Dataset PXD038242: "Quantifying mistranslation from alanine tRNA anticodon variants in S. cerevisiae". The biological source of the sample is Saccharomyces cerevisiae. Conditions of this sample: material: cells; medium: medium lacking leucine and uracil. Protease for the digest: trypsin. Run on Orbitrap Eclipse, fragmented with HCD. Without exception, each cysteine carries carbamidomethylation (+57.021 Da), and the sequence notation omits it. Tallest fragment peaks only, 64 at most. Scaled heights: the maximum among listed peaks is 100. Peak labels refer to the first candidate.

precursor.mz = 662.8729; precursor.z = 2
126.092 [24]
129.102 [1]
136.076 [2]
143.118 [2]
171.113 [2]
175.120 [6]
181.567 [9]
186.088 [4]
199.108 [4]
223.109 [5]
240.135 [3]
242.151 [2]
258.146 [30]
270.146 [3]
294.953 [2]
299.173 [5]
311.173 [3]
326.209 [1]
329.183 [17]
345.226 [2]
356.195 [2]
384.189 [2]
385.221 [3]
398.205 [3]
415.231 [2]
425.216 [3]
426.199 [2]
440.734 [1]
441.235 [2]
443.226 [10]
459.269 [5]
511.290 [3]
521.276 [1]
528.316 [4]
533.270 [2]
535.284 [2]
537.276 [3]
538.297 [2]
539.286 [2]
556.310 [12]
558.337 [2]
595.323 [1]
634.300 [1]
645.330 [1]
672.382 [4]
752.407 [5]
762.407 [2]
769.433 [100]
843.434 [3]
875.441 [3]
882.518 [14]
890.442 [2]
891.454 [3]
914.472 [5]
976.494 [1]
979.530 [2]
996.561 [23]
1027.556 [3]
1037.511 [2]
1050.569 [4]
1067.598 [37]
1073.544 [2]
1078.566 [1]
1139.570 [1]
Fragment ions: 175.120 y1, 345.226 y2, 459.269 y3, 558.337 y4, 672.382 y5, 769.433 y6, 385.221 y6 2+, 882.518 y7, 996.561 y8, 1067.598 y9, 258.146 b2, 329.183 b3, 443.226 b4, 556.310 b5, 752.407 y6-NH3, 979.530 y8-NH3, 1050.569 y9-NH3, 240.135 b2-H2O, 311.173 b3-H2O, 425.216 b4-H2O, 426.199 b4-NH3, 538.297 b5-H2O, 539.286 b5-NH3, 270.146 b5-NH3 2+, 415.231 a4, 528.316 a5, 186.088 internal AN, 242.151 internal K[Acetyl]A, 299.173 internal ANL, 356.195 internal K[Acetyl]AN, 595.323 internal PNVNK[Acetyl], 126.092 imm. K(ac)-NH3, 143.118 imm. K(ac)
Peptide matches:
- SK[Acetyl]ANLPNVNK[Acetyl]R (90%)
PTMs: acetylation on K2 and acetylation on K10; Formula: C56H97N19O18; Monoisotopic mass: 1323.7259 Da; Backbone bonds with an ion: 9 of 10; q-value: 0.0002; Protein match: U3 small nucleolar RNA-associated protein MPP10 (MPP10, P47083); Residues: 537-547; Taxon: Saccharomyces cerevisiae; Order taken from the database: S1-K2